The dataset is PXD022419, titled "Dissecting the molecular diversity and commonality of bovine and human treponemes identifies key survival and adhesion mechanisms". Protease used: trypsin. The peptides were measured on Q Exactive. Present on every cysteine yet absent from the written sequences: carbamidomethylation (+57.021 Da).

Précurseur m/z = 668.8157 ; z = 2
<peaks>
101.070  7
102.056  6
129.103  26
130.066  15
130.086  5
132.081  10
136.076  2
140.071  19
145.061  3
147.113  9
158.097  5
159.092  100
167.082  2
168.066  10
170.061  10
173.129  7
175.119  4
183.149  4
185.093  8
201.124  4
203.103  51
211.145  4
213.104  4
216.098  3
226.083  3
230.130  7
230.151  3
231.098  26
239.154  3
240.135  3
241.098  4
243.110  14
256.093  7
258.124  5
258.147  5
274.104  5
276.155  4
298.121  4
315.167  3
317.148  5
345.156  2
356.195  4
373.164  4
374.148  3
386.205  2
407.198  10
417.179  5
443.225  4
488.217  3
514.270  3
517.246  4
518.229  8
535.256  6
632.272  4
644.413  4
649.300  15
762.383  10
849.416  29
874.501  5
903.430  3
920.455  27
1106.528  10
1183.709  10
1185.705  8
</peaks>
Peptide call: TEWASLNQMEK (confident)
Theoretical neutral mass: 1335.6129 Da | Explained intensity: 71% | Cleavages seen: 9 of 10 | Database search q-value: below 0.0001 | Observed mass: 1335.617 Da | Residues the ladder does not order: T1-E2
Peak labels: 101.070: immonium Q, 102.056: immonium E, 129.103: y1-H2O, 130.086: y1-NH3, 147.113: y1, 159.092: immonium W, 173.129: int SL-CO, 201.124: int SL, 203.103: a2, 230.130: int WA-CO, 231.098: b2, 243.110: int NQ, 258.124: int WA, 258.147: y2-H2O, 276.155: y2, 315.167: int SLN, 345.156: int WAS, 356.195: int LNQ, 374.148: int NQM, 386.205: int ASLN, 407.198: y3, 417.179: b3, 443.225: int SLNQ, 488.217: b4, 517.246: y4-H2O, 518.229: y4-NH3, 535.256: y4, 632.272: y5-NH3, 649.300: y5, 762.383: y6, 849.416: y7, 903.430: y8-NH3, 920.455: y8, 1106.528: y9
Another precursor seems to contribute: GDTVSGATKPIVTETGLVVR (3+, m/z 667.37): 175.119: y1, 274.104: b3, 644.413: y6, 874.501: y8, 1183.709: y11